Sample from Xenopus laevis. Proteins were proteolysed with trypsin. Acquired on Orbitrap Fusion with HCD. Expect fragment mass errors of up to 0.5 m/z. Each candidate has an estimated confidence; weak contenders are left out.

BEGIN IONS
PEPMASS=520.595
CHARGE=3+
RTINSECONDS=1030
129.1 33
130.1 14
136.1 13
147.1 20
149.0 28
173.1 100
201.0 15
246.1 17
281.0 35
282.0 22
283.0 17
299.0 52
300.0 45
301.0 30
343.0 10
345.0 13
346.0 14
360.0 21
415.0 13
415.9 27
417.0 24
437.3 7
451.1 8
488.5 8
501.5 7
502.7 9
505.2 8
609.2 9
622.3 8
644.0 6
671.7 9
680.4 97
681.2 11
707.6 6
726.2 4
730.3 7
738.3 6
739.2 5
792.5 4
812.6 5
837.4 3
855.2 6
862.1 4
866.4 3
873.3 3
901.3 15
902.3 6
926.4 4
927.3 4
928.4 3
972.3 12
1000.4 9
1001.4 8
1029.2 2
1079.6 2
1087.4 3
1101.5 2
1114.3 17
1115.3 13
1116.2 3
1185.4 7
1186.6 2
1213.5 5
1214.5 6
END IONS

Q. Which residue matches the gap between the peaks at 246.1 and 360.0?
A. Gap: 113.9 | Match: asparagine (N) | Residue mass: 114.0

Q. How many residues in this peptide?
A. Number of residues: 13.

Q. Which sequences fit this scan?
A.
  TVSSRYDEYVNVK [99%]

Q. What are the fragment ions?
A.
173.1,a2
680.4,y11(2+)
129.1,y1-18
360.0,y3
147.1,y1
246.1,y2
201.0,b2
136.1,imm(Y)
343.0,y3-17
622.3,y5
1185.4,y9
707.6,b12(2+)
866.4,y7
1186.6,y9 13C
1029.2,y8
1101.5,b9

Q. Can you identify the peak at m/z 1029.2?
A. The identity of the m/z 1029.2 peak is y8: the last 8 residues (YDEYVNVK), charge 1+.

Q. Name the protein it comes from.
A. Programmed cell death 6-interacting protein (pdcd6ip, Q9W6C5), residues 285 to 297 (not unique: other genes encoding it, 1).

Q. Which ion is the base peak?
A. The identity of the m/z 173.1 peak is a2: the first 2 residues (TV), charge 1+, minus CO.

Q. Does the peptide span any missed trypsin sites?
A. Missed cleavage count: 1; located after R5.